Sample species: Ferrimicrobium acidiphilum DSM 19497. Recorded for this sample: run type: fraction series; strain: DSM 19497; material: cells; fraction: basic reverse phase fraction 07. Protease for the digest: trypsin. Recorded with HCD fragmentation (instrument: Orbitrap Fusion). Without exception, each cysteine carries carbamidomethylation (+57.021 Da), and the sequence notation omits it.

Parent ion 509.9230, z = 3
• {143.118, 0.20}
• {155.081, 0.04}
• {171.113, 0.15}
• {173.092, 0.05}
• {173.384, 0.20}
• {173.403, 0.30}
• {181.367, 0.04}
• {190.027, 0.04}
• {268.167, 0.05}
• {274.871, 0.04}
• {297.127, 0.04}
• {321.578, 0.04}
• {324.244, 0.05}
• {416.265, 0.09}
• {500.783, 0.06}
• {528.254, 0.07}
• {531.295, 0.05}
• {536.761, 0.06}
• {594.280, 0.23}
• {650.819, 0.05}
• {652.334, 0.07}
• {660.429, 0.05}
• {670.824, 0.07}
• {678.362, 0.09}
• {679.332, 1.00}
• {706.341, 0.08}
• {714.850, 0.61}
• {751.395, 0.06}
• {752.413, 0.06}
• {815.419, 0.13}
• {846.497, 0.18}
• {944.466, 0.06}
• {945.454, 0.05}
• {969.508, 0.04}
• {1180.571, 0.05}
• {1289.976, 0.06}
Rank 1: VAGLDQEHFDGIAR
Reliability: high
Mods: none
Formula: C66H102N20O22
Calculated mass: 1526.7478 Da
Mass error: -0.4 ppm
Intensity explained: 65%
Bond coverage: 10 of 13
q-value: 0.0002
Labelled peaks:
| m/z | ion |
|---|---|
| 143.118 | a2 |
| 171.113 | b2 |
| 416.265 | y4 |
| 528.254 | y9-NH3^2 |
| 531.295 | y5 |
| 536.761 | y9^2 |
| 594.280 | y10^2 |
| 650.819 | y11^2 |
| 670.824 | y12-NH3^2 |
| 678.362 | y6 |
| 679.332 | y12^2 |
| 706.341 | y13-NH3^2 |
| 714.850 | y13^2 |
| 815.419 | y7 |
| 944.466 | y8 |